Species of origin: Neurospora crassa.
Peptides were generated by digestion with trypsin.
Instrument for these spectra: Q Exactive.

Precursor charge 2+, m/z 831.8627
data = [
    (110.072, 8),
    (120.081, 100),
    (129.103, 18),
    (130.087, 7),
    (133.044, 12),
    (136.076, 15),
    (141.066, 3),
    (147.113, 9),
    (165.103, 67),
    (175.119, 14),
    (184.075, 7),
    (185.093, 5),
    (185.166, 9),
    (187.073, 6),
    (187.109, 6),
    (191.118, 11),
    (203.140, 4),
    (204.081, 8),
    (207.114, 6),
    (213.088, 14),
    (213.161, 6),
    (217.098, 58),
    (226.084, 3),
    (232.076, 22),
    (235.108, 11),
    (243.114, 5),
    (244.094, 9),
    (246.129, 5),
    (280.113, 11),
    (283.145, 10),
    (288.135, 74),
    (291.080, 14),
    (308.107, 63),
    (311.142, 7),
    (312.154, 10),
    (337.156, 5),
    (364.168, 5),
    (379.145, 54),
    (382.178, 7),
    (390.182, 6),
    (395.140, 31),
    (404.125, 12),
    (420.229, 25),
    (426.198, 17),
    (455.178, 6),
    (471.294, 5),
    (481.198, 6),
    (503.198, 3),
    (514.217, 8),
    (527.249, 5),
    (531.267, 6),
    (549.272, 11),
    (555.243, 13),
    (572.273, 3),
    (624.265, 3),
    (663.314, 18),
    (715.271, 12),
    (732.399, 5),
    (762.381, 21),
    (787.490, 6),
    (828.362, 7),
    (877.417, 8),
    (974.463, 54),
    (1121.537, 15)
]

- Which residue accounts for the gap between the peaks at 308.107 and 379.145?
  Measured gap 71.038 versus residue mass 71.037: a match to alanine (A).

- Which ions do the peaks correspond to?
  120.081: Imm-F | 129.103: y1-H2O | 130.087: y1-NH3 | 133.044: Imm-C(cam) | 136.076: Imm-Y | 147.113: y1 | 185.093: internal-PD-CO | 204.081: internal-C[+57.0215]A-CO | 207.114: internal-AY-CO | 213.088: internal-PD | 226.084: internal-NE-H2O | 232.076: internal-C[+57.0215]A | 235.108: internal-AY | 244.094: internal-NE | 280.113: a2 | 283.145: internal-YF-CO | 308.107: b2 | 311.142: internal-YF | 312.154: internal-PDV | 379.145: b3 | 382.178: internal-AYF | 395.140: internal-C[+57.0215]AY | 404.125: internal-NEC[+57.0215] | 420.229: y3 | 426.198: internal-PDVN | 549.272: y4 | 555.243: internal-PDVNE | 663.314: y5 | 715.271: internal-PDVNEC[+57.0215] | 762.381: y6 | 877.417: y7 | 974.463: y8 | 1121.537: y9

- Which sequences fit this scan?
  FC[+57.0215]AYFPDVNEC[+57.0215]IK (90%)

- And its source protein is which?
  Amphiphysin-like lipid raft protein (amph-1, Q7S814), residues 121 to 133.

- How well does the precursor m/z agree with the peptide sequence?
  The expected m/z is 831.8682, making the error -6.6 ppm.